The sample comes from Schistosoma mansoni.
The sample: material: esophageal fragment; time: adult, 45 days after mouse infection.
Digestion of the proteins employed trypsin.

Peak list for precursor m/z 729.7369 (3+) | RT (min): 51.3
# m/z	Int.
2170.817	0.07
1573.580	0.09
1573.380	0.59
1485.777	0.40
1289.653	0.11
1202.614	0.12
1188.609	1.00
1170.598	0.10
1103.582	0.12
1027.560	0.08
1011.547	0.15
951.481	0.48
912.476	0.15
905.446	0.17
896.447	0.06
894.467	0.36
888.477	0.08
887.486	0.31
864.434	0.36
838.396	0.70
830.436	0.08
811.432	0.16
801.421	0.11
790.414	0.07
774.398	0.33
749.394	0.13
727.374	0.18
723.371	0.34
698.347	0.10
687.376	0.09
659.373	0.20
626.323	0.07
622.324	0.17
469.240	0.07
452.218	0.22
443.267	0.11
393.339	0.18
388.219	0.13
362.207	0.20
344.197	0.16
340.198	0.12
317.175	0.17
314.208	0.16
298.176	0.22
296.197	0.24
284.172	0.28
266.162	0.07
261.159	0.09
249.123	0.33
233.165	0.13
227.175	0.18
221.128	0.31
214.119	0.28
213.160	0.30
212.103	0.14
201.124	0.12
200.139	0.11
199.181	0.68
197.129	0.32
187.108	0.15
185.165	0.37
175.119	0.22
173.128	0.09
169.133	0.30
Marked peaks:
  284.17 y(2) +HK
  626.32 y(5) +VQD
  727.37 y(6) +T
  864.43 y(7) +H
  1188.61 y(10) +PNI
  1289.65 y(11) +T
  1485.78 y(13) +PV
  213.16 b(2) +VL
  314.21 b(3) +T
  266.16 y(2)-H2O
  1170.60 y(10)-H2O
  296.20 b(3)-H2O
  443.27 b(4)-H2O
  185.17 a(2)
  298.18 internal PVT
  344.20 internal LTF-H2O
  362.21 internal LTF
Candidates, best first:
1) VLTFLQPVTPNIHTVQDHK [confident, 99%]
Mods: none
Mass error: +1.9 ppm
Explained intensity: 31%
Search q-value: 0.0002
Residues whose order the peaks leave open: V1-L2, F4-Q6, P7-V8, P10-I12, V15-D17, H18-K19